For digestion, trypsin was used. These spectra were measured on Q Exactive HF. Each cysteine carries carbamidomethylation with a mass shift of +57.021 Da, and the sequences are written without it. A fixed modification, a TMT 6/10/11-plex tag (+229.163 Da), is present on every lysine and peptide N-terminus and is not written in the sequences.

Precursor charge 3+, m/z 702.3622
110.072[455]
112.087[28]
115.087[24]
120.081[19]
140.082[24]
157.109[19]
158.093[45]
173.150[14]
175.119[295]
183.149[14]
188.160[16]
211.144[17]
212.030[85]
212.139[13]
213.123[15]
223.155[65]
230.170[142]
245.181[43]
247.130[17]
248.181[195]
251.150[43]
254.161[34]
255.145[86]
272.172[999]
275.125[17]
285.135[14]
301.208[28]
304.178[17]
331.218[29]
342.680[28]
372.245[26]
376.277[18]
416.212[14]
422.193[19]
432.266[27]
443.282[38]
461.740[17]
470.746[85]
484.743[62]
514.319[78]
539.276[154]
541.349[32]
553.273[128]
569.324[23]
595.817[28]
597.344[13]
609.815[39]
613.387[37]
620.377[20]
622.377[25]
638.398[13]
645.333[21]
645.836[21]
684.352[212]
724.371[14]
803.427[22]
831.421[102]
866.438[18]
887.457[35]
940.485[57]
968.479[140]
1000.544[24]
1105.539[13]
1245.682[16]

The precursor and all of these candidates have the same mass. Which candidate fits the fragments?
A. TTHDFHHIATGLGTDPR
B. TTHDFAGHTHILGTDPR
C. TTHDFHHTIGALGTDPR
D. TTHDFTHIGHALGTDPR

A
Matches (b and y ions) = 18 for A, 10 for B, 15 for C and 11 for D.

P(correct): 0.99
Matched peaks: y2 (272.172), H immonium (110.072), y1 (175.119), b4 (684.352), intact tag (230.170), b6 (968.479), b7++ (553.273), b5 (831.421), y2-NH3 (255.145), internal-HI-CO (223.155), b6++ (484.743), a6 (940.485), y1-NH3 (158.093), internal-HI (251.150), b8++ (609.815), y9 (887.457), y2-H2O (254.161), b1 (331.218), b4++ (342.680), R-NH3 immonium (112.087), b2 (432.266), y10 (1000.544), b3 (569.324), a5 (803.427), b9++ M+1 (645.836), b9++ (645.333), F immonium (120.081), y1-H2O (157.109), internal-FHH (422.193), internal-HH (275.125), internal-HH-CO (247.130), b11++ (724.371), b5++ (416.212), internal-FH (285.135), b7 (1105.539)